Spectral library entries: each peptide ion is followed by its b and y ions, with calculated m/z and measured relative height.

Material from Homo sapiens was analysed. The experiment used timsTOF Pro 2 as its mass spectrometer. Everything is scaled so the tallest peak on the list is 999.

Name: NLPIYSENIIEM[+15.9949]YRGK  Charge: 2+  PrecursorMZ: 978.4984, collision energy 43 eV
peak 325.187 I=794 b3; peak 438.271 I=542 b4; peak 601.334 I=443 b5; peak 670.334 I=999 y5; peak 799.377 I=60 y6; peak 1139.588 I=496 y9;
peak 1157.620 I=423 b10; peak 1268.630 I=139 y10; peak 1355.662 I=450 y11

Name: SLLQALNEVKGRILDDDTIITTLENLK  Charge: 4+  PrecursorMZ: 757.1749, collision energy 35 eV
peak 314.207 I=309 b3; peak 359.211 I=154 y6²⁺; peak 374.240 I=268 y3; peak 409.735 I=276 y7²⁺; peak 442.266 I=187 b4; peak 466.277 I=268 y8²⁺;
peak 503.282 I=197 y4; peak 513.303 I=227 b5; peak 616.366 I=276 y5; peak 626.387 I=154 b6; peak 655.383 I=75 b12²⁺; peak 711.925 I=207 b13²⁺;
peak 717.414 I=625 y6; peak 740.430 I=130 b7; peak 768.467 I=331 b14²⁺; peak 802.425 I=185 y14²⁺; peak 818.462 I=999 y7; peak 825.981 I=229 b15²⁺;
peak 869.473 I=142 b8; peak 883.494 I=166 b16²⁺; peak 931.546 I=481 y8; peak 941.007 I=378 b17²⁺; peak 968.541 I=118 b9; peak 991.531 I=871 b18²⁺;
peak 1029.576 I=203 y18²⁺; peak 1044.630 I=148 y9; peak 1048.073 I=477 b19²⁺; peak 1079.110 I=179 y19²⁺; peak 1096.636 I=104 b10; peak 1104.615 I=242 b20²⁺;
peak 1155.139 I=146 b21²⁺; peak 1257.195 I=191 y22²⁺; peak 1422.843 I=100 b13

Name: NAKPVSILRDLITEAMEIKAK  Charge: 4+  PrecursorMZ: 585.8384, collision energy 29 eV
peak 218.150 I=443 y2; peak 346.245 I=294 y3; peak 360.210 I=508 y6²⁺; peak 395.728 I=446 y7²⁺; peak 459.329 I=288 y4; peak 510.303 I=145 b5;
peak 510.773 I=511 y9²⁺; peak 547.819 I=314 b10²⁺; peak 588.372 I=999 y5; peak 604.362 I=941 b11²⁺; peak 660.904 I=776 b12²⁺; peak 710.420 I=278 b7;
peak 711.427 I=508 b13²⁺; peak 719.412 I=721 y6; peak 759.421 I=271 y13²⁺; peak 775.949 I=550 b14²⁺; peak 790.449 I=340 y7; peak 811.467 I=786 b15²⁺;
peak 876.987 I=592 b16²⁺; peak 916.021 I=291 y16²⁺; peak 919.492 I=407 y8; peak 941.509 I=259 b17²⁺; peak 979.605 I=197 b9; peak 1020.539 I=223 y9;
peak 1133.623 I=284 y10; peak 1320.800 I=288 b12

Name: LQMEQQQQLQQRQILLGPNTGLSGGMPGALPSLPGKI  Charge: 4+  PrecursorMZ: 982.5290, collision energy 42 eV
peak 356.224 I=844 y7²⁺; peak 373.190 I=58 b3; peak 414.271 I=458 y4; peak 525.321 I=999 y11²⁺; peak 527.355 I=496 y5; peak 711.440 I=200 y7;
peak 770.388 I=638 b12²⁺; peak 834.418 I=857 b13²⁺; peak 890.960 I=722 b14²⁺; peak 1004.044 I=483 b16²⁺; peak 1049.635 I=419 y11; peak 1127.551 I=193 b9;
peak 1138.102 I=806 b19²⁺; peak 1217.137 I=251 b21²⁺; peak 1255.610 I=477 b10; peak 1374.217 I=541 b25²⁺; peak 1381.751 I=284 y15; peak 1439.737 I=290 b26²⁺;
peak 1539.770 I=702 b12; peak 1551.856 I=58 y17

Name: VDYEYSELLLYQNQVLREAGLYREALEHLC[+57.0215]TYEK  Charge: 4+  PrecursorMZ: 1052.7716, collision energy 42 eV
peak 215.103 I=480 b2; peak 378.166 I=500 b3; peak 507.209 I=999 b4; peak 670.272 I=828 b5; peak 700.297 I=473 y5; peak 757.304 I=670 b6;
peak 813.381 I=197 y6; peak 886.346 I=447 b7; peak 999.431 I=381 b8; peak 1064.042 I=151 b17²⁺; peak 1079.483 I=191 y8; peak 1112.515 I=519 b9;
peak 1119.552 I=703 y18²⁺; peak 1225.599 I=66 b10; peak 1263.604 I=717 y10; peak 1388.662 I=309 b11

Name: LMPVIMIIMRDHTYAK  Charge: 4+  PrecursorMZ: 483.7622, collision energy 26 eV
peak 245.132 I=425 b2; peak 567.790 I=993 y9²⁺; peak 619.320 I=316 y5; peak 746.394 I=999 y12²⁺; peak 795.928 I=503 y13²⁺; peak 1021.488 I=290 y8;
peak 1134.572 I=335 y9; peak 1247.656 I=348 y10; peak 1378.697 I=206 y11

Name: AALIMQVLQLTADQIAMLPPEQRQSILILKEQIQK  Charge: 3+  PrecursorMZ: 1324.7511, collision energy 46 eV
peak 727.417 I=833 b7; peak 798.993 I=94 y13²⁺; peak 840.501 I=687 b8; peak 1024.597 I=843 y17²⁺; peak 1081.644 I=759 b10; peak 1312.820 I=260 y11;
peak 1395.781 I=999 y24²⁺